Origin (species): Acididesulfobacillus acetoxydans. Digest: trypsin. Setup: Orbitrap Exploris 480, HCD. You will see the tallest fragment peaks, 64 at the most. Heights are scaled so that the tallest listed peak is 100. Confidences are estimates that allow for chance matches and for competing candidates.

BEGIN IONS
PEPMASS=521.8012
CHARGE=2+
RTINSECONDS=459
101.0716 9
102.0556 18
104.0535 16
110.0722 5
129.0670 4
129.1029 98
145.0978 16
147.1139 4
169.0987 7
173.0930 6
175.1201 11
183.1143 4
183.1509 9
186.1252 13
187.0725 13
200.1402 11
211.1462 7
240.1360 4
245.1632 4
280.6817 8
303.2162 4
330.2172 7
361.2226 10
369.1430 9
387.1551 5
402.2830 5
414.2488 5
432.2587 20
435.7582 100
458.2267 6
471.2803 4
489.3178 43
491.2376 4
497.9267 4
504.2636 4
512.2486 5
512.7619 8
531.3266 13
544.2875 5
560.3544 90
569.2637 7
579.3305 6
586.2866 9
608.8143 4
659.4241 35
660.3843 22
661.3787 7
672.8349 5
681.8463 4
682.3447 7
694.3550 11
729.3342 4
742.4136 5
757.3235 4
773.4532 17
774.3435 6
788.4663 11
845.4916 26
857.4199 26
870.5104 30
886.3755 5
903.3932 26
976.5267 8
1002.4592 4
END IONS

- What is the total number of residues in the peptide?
  Residue count: 9.

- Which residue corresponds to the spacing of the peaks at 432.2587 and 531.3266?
  Observed difference: 99.0679. Matching residue: valine (V). Residue mass: 99.0684.

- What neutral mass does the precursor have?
  The calculation (m/z − 1.00728) × 2 returns 1041.588 Da.

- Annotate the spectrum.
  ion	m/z
imm E	102.0556
y1-18	129.1029
a2	145.0978
y1	147.1139
b2	173.0930
y3-18	414.2488
y3	432.2587
y7^2+	435.7582
y8^2+	471.2803
y4	531.3266
y6	773.4532
y7	870.5104

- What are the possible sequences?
  TAPLEVREK
Certainty: very strong, 98%
Other candidates: none found
Apparently also in the isolation window: AKEEQMGEVASVRK (3+, m/z 521.27): b2 200.1402, y2 303.2162, y3 402.2830, b4 458.2267, y4 489.3178, y5 560.3544, b5 586.2866, y6 659.4241, y7 788.4663, y8 845.4916, b8 903.3932, y9 976.5267, b9 1002.4592